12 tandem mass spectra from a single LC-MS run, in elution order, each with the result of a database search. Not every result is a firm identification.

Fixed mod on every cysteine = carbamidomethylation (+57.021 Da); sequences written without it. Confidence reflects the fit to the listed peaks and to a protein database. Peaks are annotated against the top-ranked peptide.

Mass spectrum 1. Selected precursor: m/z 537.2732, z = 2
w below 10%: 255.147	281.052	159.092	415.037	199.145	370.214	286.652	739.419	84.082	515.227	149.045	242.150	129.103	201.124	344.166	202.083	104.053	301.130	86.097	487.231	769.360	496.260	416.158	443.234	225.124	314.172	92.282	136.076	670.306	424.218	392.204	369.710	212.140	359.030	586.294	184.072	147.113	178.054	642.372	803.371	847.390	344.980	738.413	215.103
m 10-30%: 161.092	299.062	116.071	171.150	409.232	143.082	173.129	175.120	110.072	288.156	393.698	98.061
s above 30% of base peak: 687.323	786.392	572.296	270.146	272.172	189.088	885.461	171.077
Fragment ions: 110.072 -> Imm-H, 136.076 -> Imm-Y, 161.092 -> a2, 171.077 -> b2-H2O, 171.150 -> VV-CO internal, 173.129 -> TV-CO internal, 175.120 -> y1, 189.088 -> b2, 199.145 -> VV internal, 201.124 -> TV internal, 215.103 -> VD internal, 255.147 -> y2-NH3, 270.146 -> b3-H2O, 272.172 -> y2, 286.652 -> y4++, 288.156 -> b3, 301.130 -> YH internal, 314.172 -> VVD internal, 344.166 -> y5++, 392.204 -> y3-NH3, 393.698 -> y6++, 409.232 -> y3, 416.158 -> DYH internal, 443.234 -> y7++, 515.227 -> VDYH internal, 572.296 -> y4, 687.323 -> y5, 769.360 -> y6-NH3, 786.392 -> y6, 885.461 -> y7
Ranked matches: {"STVVDYHPR": 0.99}
Monoisotopic mass: 1072.5302 Da
Bond coverage: 7 of 8
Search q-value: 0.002
Neutral mass: 1072.532 Da
Cleavage: one end was not made by the enzyme

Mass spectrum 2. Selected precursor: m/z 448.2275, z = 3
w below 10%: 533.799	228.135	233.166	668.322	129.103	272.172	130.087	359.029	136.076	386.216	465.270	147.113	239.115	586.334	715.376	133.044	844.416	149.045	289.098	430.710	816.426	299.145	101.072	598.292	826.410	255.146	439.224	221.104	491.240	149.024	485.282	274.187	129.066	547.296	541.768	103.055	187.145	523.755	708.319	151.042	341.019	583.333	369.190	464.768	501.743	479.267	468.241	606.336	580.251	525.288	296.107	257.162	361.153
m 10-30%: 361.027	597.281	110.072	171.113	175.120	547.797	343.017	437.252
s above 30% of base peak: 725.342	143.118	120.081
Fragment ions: 110.072 -> Imm-H, 120.081 -> Imm-F, 175.120 -> y1, 233.166 -> a2, 255.146 -> y2-NH3, 272.172 -> y2, 369.190 -> y3-NH3, 386.216 -> y3, 485.282 -> y4, 491.240 -> y8++, 541.768 -> y9++, 586.334 -> y5, 715.376 -> y6, 826.410 -> y7-H2O, 844.416 -> y7
Ranked matches: {"FITHT[Formyl]ETVNPR": 0.40, "none of these": 0.60}
Neutral mass: 1341.661 Da

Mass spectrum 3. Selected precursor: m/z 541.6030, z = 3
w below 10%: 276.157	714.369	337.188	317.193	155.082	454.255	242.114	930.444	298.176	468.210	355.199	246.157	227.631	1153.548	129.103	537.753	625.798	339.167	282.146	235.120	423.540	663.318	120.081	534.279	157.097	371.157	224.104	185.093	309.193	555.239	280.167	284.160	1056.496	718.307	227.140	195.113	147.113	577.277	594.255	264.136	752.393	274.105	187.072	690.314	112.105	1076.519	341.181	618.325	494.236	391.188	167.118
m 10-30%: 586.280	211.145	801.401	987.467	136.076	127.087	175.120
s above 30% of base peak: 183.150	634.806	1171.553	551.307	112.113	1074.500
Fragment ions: 127.087 -> GP-CO internal, 136.076 -> Imm-Y, 155.082 -> GP internal, 157.097 -> PS-CO internal, 167.118 -> PP-CO internal, 175.120 -> y1, 183.150 -> a2, 185.093 -> PS internal, 187.072 -> GE internal, 195.113 -> PP internal, 211.145 -> b2, 224.104 -> SGP-H2O internal, 227.631 -> y4++, 235.120 -> PH internal, 242.114 -> SGP internal, 246.157 -> y2, 264.136 -> PPS-H2O internal, 274.105 -> SGE internal, 276.157 -> y5++, 280.167 -> b3-H2O, 282.146 -> PPS internal, 298.176 -> b3, 317.193 -> y3, 337.188 -> b4-H2O, 339.167 -> SGPP internal, 355.199 -> b4, 371.157 -> PSGE internal, 454.255 -> y4, 468.210 -> PPSGE internal, 494.236 -> y9++, 534.279 -> y5-NH3, 537.753 -> y10++, 551.307 -> y5, 555.239 -> PPSGES internal, 577.277 -> y11-H2O++, 586.280 -> y11++, 618.325 -> b7-H2O, 625.798 -> y12-H2O++, 634.806 -> y12++, 663.318 -> y13++, 714.369 -> y6, 801.401 -> y7, 930.444 -> y8, 987.467 -> y9, 1056.496 -> y10-H2O, 1074.500 -> y10, 1153.548 -> y11-H2O, 1171.553 -> y11
Ranked matches: {"[Delta:H(2)C(2)]-ALSGPPSGESYPHAAR": 0.90}
Monoisotopic mass: 1621.7849 Da
Bond coverage: 14 of 15
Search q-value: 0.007
Neutral mass: 1621.787 Da

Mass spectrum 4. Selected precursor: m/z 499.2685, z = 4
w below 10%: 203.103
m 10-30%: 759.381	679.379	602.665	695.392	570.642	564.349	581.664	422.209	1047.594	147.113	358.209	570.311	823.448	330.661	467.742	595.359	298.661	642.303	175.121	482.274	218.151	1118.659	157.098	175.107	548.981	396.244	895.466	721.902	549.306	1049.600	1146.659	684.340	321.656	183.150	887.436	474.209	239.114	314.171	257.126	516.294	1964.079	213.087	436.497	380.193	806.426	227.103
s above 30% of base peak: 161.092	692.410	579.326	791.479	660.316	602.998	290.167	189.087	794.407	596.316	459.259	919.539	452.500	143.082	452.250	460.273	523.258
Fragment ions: 147.113 -> y1, 161.092 -> a2, 189.087 -> b2, 218.151 -> y2, 298.661 -> y6-CH4SO++, 321.656 -> y6-H2O++, 330.661 -> y6++, 358.209 -> y4-CH4SO, 380.193 -> y7++, 422.209 -> y4, 452.250 -> y16++++, 452.500 -> y16++++ 13C, 459.259 -> y5-CH4SO, 482.274 -> IRPD internal, 523.258 -> y5, 570.311 -> y15+++, 570.642 -> y15+++ 13C, 579.326 -> PIRPD internal, 596.316 -> y6-CH4SO, 602.665 -> y16+++, 642.303 -> y6-H2O, 660.316 -> y6, 692.410 -> PIRPDI internal, 759.381 -> y7, 823.448 -> y8-CH4SO, 887.436 -> y8
Ranked matches: {"TSPIRPDIVQQVHTGM[Oxidation]AK": 0.99}
Monoisotopic mass: 1993.0415 Da
Bond coverage: 9 of 17
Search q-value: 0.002
Neutral mass: 1993.045 Da
Cleavage: one end was not made by the enzyme

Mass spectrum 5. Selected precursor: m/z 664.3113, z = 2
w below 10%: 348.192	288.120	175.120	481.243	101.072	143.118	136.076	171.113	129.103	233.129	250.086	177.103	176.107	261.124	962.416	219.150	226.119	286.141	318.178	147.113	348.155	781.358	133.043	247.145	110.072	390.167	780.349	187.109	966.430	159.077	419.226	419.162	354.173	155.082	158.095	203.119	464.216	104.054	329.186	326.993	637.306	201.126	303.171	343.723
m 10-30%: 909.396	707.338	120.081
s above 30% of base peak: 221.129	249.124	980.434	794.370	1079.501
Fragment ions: 120.081 -> Imm-F, 136.076 -> Imm-Y, 143.118 -> VA-CO internal, 158.095 -> y1-NH3, 171.113 -> VA internal, 175.120 -> y1, 219.150 -> FV-CO internal, 221.129 -> a2, 247.145 -> FV internal, 249.124 -> b2, 286.141 -> VAD internal, 318.178 -> y2, 348.192 -> b3, 354.173 -> y5++, 390.167 -> PEY internal, 419.226 -> b4, 464.216 -> y3-NH3, 481.243 -> y3, 707.338 -> y5, 794.370 -> y6, 909.396 -> y7, 962.416 -> y8-H2O, 980.434 -> y8, 1079.501 -> y9
Ranked matches: {"TFVADSPEYE[Methyl]R": 0.90}
Monoisotopic mass: 1326.6092 Da
Bond coverage: 8 of 10
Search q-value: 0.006
Neutral mass: 1326.608 Da

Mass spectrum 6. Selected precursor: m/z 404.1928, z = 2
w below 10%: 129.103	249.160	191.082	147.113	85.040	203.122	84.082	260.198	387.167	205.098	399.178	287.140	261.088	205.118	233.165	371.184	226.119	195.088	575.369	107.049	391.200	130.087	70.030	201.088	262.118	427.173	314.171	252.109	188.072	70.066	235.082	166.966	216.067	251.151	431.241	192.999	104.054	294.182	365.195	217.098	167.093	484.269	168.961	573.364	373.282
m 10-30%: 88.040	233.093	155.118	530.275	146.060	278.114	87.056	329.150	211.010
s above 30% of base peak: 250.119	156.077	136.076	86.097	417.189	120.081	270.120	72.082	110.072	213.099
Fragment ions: 86.097 -> Imm-L/I, 87.056 -> a1, 110.072 -> Imm-H, 120.081 -> Imm-F, 136.076 -> Imm-Y, 156.077 -> y1, 195.088 -> y2-H2O, 205.098 -> FG internal, 213.099 -> y2, 250.119 -> a2, 252.109 -> y3-H2O, 261.088 -> b2-NH3, 262.118 -> FGG internal, 270.120 -> y3, 278.114 -> b2, 391.200 -> b3, 399.178 -> y4-H2O, 417.189 -> y4, 530.275 -> y5
Ranked matches: {"NYIFGGH": 0.95}
Monoisotopic mass: 806.3711 Da
Bond coverage: 5 of 6
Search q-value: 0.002
Neutral mass: 806.371 Da
Cleavage: one end was not made by the enzyme

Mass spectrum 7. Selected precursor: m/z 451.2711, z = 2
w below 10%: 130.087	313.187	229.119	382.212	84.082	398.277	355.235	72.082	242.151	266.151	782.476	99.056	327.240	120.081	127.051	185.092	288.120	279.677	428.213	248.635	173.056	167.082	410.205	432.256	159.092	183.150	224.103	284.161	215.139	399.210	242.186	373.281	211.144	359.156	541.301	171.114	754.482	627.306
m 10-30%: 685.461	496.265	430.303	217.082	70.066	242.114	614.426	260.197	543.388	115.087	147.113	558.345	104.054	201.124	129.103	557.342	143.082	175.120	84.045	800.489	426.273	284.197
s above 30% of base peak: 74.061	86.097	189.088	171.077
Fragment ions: 74.061 -> a1, 84.082 -> Imm-K-NH3, 86.097 -> Imm-L/I, 115.087 -> AA-CO internal, 129.103 -> y1-H2O, 130.087 -> y1-NH3, 143.082 -> AA internal, 147.113 -> y1, 171.114 -> LG internal, 189.088 -> a2, 217.082 -> b2, 242.151 -> ALG internal, 242.186 -> y2-H2O, 260.197 -> y2, 284.197 -> LGL internal, 288.120 -> b3, 313.187 -> AALG internal, 355.235 -> ALGL internal, 359.156 -> b4, 373.281 -> y3, 430.303 -> y4, 543.388 -> y5, 614.426 -> y6, 685.461 -> y7, 782.476 -> y8-H2O, 800.489 -> y8
Ranked matches: {"TS[Formyl]AALGLLK": 0.85, "none of these": 0.15}
Monoisotopic mass: 900.5280 Da
Bond coverage: 8 of 8
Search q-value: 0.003
Neutral mass: 900.528 Da

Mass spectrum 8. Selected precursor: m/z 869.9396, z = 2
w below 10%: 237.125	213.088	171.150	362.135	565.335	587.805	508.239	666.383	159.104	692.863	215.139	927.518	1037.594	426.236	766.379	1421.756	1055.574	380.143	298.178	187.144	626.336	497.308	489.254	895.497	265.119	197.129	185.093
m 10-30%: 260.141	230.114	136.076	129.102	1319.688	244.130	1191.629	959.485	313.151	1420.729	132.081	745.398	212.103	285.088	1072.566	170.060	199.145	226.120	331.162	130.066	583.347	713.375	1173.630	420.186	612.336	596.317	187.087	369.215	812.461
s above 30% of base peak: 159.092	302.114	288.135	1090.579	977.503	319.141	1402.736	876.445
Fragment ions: 136.076 -> Imm-Y, 159.092 -> Imm-W, 187.144 -> LT-CO internal, 197.129 -> LT-H2O internal, 212.103 -> TQ-H2O internal, 215.139 -> LT internal, 230.114 -> TQ internal, 237.125 -> a2, 244.130 -> DK internal, 260.141 -> TW-CO internal, 265.119 -> b2, 288.135 -> TW internal, 302.114 -> y2-NH3, 313.151 -> TQT-H2O internal, 319.141 -> y2, 331.162 -> TQT internal, 362.135 -> b3-H2O, 369.215 -> PTGL internal, 380.143 -> b3, 420.186 -> y3, 489.254 -> b9++, 508.239 -> b4, 583.347 -> PTGLTL internal, 587.805 -> b11-NH3++, 596.317 -> b11++, 876.445 -> b8, 959.485 -> b9-H2O, 977.503 -> b9, 1072.566 -> b10-H2O, 1090.579 -> b10, 1173.630 -> b11-H2O, 1191.629 -> b11, 1319.688 -> b12, 1402.736 -> b13-H2O, 1420.729 -> b13
Ranked matches: {"YTDKPTGLTLTQTWN": 0.99}
Monoisotopic mass: 1737.8574 Da
Bond coverage: 9 of 14
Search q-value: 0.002
Neutral mass: 1737.865 Da
Cleavage: one end was not made by the enzyme

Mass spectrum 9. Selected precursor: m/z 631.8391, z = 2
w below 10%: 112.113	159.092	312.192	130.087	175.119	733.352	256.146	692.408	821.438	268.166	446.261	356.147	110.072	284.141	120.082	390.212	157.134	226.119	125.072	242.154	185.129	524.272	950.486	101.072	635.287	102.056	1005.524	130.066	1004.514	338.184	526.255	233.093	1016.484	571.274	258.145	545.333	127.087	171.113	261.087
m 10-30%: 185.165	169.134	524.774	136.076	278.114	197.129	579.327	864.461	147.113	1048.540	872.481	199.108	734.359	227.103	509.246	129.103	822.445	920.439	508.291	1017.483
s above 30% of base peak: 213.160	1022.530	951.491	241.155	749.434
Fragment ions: 136.076 -> Imm-Y, 157.134 -> LA-CO internal, 171.113 -> GI internal, 175.119 -> y1, 185.129 -> LA internal, 213.160 -> a2, 241.155 -> b2, 312.192 -> b3, 338.184 -> y2, 508.291 -> y4, 571.274 -> b6, 579.327 -> y5, 692.408 -> y6, 749.434 -> y7, 864.461 -> y8, 951.491 -> y9, 1004.514 -> y10-H2O, 1005.524 -> y10-H2O 13C, 1022.530 -> y10
Ranked matches: {"[Delta:H(2)C(2)]-TLASDGIAGLYR": 0.60, "none of these": 0.40}
Neutral mass: 1261.664 Da

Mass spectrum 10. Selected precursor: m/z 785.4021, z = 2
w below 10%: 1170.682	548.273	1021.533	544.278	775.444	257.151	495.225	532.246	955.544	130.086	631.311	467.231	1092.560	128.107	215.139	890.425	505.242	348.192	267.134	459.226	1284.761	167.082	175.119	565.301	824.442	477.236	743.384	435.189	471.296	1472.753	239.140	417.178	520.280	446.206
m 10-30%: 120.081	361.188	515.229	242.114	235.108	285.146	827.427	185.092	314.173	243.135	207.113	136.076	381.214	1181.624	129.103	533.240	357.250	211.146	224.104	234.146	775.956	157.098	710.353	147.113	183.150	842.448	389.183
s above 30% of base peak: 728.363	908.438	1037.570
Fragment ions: 120.081 -> Imm-F, 129.103 -> y1-H2O, 130.086 -> y1-NH3, 147.113 -> y1, 207.113 -> a2, 235.108 -> b2, 314.173 -> IEA internal, 348.192 -> b3, 435.189 -> GTFE internal, 446.206 -> y8-NH3++, 459.226 -> b4-H2O, 477.236 -> b4, 520.280 -> a5, 532.246 -> PGTFE internal, 548.273 -> b5, 890.425 -> y8-H2O, 908.438 -> y8, 1092.560 -> y10
Ranked matches: {"SFIEAIPGTFETEK as its M+1 isotope": 0.80, "none of these": 0.20}
Neutral mass: 1568.790 Da (M+1 peak)

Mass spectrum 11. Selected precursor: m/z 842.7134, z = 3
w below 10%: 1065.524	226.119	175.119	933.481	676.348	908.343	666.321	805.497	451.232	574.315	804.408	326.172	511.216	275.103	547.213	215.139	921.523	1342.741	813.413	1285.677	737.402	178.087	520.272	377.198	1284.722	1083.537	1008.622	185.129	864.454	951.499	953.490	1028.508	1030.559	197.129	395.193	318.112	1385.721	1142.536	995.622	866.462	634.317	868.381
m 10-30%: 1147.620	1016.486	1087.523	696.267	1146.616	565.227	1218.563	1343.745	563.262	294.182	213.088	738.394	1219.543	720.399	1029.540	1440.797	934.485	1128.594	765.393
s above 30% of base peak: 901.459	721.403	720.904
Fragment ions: 175.119 -> y1, 178.087 -> a1, 275.103 -> b2-H2O, 318.112 -> MAD internal, 326.172 -> PDL internal, 377.198 -> y3, 451.232 -> y8++, 547.213 -> b6-H2O, 563.262 -> y5, 565.227 -> b6, 666.321 -> y12++, 676.348 -> y6, 696.267 -> b7, 804.408 -> y7, 901.459 -> y8, 908.343 -> b9, 1016.486 -> y9, 1087.523 -> y10, 1218.563 -> y11
Ranked matches: {"[Acetyl]-YSTGGGMPDLSSLMADPQIGEMAR": 0.85, "none of these": 0.15}
Monoisotopic mass: 2525.1236 Da
Bond coverage: 13 of 23
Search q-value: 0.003
Neutral mass: 2525.118 Da

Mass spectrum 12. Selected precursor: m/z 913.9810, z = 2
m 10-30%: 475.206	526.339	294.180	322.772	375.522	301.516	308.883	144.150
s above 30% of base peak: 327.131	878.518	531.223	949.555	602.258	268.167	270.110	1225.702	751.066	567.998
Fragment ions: 268.167 -> GPI internal, 270.110 -> b2, 294.180 -> y2, 327.131 -> b3, 531.223 -> b5, 602.258 -> b6, 878.518 -> y8, 949.555 -> y9, 1225.702 -> y11
Ranked matches: {"[Delta:H(2)C(2)]-NEGFGALYAGFGPILFK": 0.40, "none of these": 0.60}
Neutral mass: 1825.947 Da

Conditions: This one is from Fusarium graminearum. The digestion used trypsin. Note that the instrument was Q Exactive.